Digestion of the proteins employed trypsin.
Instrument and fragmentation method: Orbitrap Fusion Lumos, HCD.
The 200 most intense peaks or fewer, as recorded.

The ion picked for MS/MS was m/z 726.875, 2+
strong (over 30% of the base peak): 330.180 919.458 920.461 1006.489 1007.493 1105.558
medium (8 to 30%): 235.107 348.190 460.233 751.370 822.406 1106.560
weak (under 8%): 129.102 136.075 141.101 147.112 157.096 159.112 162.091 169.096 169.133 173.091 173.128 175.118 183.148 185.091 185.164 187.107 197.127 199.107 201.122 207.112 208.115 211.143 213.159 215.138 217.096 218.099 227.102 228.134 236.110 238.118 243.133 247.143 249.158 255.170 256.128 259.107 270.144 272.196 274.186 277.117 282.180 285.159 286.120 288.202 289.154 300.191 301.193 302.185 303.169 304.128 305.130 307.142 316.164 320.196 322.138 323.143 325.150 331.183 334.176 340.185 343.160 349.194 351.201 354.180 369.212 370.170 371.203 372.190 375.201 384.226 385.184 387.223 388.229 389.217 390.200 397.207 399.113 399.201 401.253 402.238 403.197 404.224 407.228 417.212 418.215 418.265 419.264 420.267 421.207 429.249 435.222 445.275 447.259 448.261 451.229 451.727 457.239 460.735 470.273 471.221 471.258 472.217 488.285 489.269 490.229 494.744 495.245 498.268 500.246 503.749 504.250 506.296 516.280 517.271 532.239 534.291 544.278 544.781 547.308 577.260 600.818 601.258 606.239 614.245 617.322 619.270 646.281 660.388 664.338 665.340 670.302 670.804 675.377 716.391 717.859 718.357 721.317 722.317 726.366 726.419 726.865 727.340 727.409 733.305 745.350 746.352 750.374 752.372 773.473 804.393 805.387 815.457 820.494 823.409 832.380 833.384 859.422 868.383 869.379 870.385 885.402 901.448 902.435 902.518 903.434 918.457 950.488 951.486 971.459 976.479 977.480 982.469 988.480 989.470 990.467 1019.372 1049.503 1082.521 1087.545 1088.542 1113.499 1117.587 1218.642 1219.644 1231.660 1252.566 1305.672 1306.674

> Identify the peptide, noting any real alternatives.
1. FSLVSPASFENVR | 0.99

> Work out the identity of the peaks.
141.101: int PA-CO, 157.096: int SP-CO, 159.112: int VS-CO, 169.096: int PA, 173.128: int SL-CO, 175.118: y1, 185.091: int SP, 185.164: int LV-CO, 187.107: int VS, 201.122: int SL, 207.112: a2, 208.115: a2 iso1, 213.159: int LV, 217.096: b2-H2O, 218.099: b2-H2O iso1, 235.107: b2, 236.110: b2 iso1, 238.118: int SPA-H2O, 256.128: int SPA, 259.107: int FE-H2O, 274.186: y2, 277.117: int FE, 282.180: int SLV-H2O, 300.191: int SLV, 301.193: int SLV iso1, 320.196: a3, 325.150: int ENV-H2O, 330.180: b3-H2O, 331.183: b3-H2O iso1, 343.160: int ENV, 348.190: b3, 349.194: b3 iso1, 371.203: y3-NH3, 387.223: int SLVS, 388.229: y3, 403.197: y7-NH3^2, 419.264: a4, 420.267: a4 iso1, 429.249: b4-H2O, 447.259: b4, 448.261: b4 iso1, 451.229: y8-H2O^2, 451.727: y8-H2O^2 iso1, 460.233: y8^2, 460.735: y8^2 iso1, 490.229: int FENV, 494.744: y9-H2O^2, 495.245: y9-H2O^2 iso1, 500.246: y4-NH3, 503.749: y9^2, 504.250: y9^2 iso1, 506.296: a5, 516.280: b5-H2O, 517.271: y4, 532.239: int PASFE, 534.291: b5, 544.278: y10-H2O^2, 544.781: y10-H2O^2 iso1, 600.818: y11-H2O^2, 646.281: int PASFEN, 664.338: y5, 665.340: y5 iso1, 751.370: y6, 752.372: y6 iso1, 804.393: y7-H2O, 805.387: y7-NH3, 822.406: y7, 823.409: y7 iso1, 901.448: y8-H2O, 902.435: y8-NH3, 903.434: y8-NH3 iso1, 919.458: y8, 920.461: y8 iso1, 988.480: y9-H2O, 989.470: y9-NH3, 990.467: y9-NH3 iso1, 1006.489: y9, 1007.493: y9 iso1, 1087.545: y10-H2O, 1088.542: y10-H2O iso1, 1105.558: y10, 1106.560: y10 iso1, 1218.642: y11, 1219.644: y11 iso1, 1305.672: y12, 1306.674: y12 iso1